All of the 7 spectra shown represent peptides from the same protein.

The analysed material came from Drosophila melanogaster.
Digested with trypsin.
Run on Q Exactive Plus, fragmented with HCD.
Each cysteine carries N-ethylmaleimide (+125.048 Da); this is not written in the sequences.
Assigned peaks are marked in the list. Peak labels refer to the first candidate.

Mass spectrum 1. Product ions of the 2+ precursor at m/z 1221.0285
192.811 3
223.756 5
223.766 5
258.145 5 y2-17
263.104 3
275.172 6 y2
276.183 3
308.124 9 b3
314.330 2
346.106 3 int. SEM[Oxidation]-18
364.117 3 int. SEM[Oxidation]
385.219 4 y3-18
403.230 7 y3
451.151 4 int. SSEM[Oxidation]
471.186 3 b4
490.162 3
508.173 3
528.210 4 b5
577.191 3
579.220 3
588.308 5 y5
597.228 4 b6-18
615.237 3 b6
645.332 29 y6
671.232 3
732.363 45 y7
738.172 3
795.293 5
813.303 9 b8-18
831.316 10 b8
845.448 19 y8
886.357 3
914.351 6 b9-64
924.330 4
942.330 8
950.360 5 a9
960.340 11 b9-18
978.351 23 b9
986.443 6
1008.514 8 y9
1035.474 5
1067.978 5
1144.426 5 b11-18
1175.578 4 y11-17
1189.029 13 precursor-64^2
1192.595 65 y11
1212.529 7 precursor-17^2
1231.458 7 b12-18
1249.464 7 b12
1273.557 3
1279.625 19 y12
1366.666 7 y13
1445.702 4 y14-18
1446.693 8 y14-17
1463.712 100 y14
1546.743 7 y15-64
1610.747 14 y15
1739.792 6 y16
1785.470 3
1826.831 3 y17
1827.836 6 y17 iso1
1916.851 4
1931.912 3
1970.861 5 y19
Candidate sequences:
1) SGYYGSSEM[Oxidation]PSSPSYLSGGQQQK | 0.99

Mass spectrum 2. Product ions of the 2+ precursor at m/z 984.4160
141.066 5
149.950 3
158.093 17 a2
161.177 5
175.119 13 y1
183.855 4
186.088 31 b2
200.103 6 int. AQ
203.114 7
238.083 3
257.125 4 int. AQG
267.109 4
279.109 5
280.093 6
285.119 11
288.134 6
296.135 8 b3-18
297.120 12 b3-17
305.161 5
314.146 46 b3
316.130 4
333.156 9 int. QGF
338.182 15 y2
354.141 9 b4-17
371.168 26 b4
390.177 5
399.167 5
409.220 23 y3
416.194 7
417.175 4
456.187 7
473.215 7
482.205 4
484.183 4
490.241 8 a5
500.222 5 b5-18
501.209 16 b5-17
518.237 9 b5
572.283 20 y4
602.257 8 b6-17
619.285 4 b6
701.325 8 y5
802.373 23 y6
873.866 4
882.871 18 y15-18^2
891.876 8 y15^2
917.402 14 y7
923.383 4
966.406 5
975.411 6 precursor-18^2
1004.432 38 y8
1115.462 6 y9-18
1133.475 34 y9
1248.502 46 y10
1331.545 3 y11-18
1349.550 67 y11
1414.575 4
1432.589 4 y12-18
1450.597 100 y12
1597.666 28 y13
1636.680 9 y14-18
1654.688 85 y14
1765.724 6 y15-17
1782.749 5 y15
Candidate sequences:
1) NAQGFTTDESDTEYAYR | 0.99

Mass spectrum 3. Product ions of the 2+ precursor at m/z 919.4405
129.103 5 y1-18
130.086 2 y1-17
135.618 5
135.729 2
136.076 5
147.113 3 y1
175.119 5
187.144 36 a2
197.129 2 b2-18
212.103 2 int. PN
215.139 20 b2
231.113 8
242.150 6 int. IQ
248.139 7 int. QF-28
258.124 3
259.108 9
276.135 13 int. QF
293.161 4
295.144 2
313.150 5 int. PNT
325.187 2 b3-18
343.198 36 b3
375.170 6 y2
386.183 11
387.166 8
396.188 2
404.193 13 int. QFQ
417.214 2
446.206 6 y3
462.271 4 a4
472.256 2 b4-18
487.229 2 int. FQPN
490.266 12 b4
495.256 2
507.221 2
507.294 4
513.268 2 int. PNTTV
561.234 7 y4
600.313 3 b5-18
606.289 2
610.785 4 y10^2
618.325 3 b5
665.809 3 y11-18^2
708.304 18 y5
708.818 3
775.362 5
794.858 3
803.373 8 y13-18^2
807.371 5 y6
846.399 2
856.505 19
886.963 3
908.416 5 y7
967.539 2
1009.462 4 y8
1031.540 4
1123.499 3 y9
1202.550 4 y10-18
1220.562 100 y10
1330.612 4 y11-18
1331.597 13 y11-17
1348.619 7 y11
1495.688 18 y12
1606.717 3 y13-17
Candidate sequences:
1) TIQFQPNTTVFDACK | 0.99

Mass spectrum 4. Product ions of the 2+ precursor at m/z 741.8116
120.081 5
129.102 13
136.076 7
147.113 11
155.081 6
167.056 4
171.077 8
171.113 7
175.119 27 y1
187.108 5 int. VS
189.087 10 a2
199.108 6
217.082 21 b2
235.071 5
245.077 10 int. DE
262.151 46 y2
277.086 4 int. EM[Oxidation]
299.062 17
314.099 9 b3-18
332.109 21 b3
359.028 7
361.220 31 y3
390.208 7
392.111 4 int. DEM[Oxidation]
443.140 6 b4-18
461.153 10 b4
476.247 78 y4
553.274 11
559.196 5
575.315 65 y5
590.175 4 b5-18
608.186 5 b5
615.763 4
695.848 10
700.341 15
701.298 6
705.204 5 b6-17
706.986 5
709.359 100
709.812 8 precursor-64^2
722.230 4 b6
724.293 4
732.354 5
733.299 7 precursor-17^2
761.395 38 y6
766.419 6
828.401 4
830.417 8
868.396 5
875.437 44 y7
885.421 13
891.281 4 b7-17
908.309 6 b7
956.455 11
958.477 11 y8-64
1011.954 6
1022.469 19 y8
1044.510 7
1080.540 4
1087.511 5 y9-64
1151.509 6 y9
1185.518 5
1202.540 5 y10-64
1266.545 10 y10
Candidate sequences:
1) TDDEM[Oxidation]NWVDVSR | 0.99

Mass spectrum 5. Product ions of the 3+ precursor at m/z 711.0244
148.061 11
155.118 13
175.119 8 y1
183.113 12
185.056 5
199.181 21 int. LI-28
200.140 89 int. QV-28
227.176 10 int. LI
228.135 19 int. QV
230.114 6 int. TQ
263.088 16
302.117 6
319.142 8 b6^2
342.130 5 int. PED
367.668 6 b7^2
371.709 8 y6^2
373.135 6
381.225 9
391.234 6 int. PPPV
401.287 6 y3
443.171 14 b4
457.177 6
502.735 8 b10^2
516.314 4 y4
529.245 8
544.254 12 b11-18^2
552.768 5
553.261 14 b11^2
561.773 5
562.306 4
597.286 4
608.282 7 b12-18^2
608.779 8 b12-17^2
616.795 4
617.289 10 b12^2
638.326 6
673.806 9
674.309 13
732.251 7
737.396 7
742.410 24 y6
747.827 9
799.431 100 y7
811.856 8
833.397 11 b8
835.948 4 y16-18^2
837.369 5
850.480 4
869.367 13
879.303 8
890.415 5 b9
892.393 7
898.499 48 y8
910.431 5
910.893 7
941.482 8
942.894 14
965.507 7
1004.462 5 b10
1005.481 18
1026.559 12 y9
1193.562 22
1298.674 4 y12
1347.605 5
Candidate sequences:
1) AM[Oxidation]HSPPPVGNTQVGPEDLIR | 0.99

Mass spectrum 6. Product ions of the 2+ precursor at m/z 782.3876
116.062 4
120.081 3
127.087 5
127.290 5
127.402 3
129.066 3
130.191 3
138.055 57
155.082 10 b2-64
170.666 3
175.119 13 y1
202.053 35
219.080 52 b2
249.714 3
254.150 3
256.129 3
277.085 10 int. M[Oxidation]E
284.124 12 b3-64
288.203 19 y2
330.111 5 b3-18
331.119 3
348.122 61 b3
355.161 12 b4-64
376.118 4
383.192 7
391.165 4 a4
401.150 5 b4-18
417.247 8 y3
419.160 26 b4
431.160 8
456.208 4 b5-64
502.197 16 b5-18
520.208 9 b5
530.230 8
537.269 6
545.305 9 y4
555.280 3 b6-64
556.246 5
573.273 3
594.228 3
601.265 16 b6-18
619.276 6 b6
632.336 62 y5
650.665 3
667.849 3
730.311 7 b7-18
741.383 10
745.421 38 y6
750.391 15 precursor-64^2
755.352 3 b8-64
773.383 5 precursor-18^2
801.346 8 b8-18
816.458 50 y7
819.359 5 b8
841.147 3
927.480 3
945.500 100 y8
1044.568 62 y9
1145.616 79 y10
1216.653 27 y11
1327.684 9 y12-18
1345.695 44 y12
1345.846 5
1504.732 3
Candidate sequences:
1) AM[Oxidation]EATVEAISQEIR | 0.99

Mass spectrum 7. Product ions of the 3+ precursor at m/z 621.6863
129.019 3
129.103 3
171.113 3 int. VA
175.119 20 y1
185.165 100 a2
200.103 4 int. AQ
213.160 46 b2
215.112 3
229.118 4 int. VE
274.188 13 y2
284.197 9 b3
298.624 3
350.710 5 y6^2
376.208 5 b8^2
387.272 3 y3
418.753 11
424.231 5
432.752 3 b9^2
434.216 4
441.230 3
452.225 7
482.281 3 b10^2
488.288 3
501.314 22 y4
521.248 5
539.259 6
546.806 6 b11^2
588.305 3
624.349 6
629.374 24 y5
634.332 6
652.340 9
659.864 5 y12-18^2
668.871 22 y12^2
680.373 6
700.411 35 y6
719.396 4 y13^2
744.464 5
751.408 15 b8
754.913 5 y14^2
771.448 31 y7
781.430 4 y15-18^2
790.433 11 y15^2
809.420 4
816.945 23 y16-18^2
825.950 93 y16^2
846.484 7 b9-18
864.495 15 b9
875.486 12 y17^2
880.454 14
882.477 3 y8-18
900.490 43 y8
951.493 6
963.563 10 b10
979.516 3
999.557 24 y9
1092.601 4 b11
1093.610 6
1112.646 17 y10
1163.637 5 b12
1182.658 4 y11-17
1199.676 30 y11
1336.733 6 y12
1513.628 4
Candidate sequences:
1) LVAAATHSLVEAAQNLVR | 0.99

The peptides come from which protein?
Rhea, isoform B (rhea, Q9VSL8).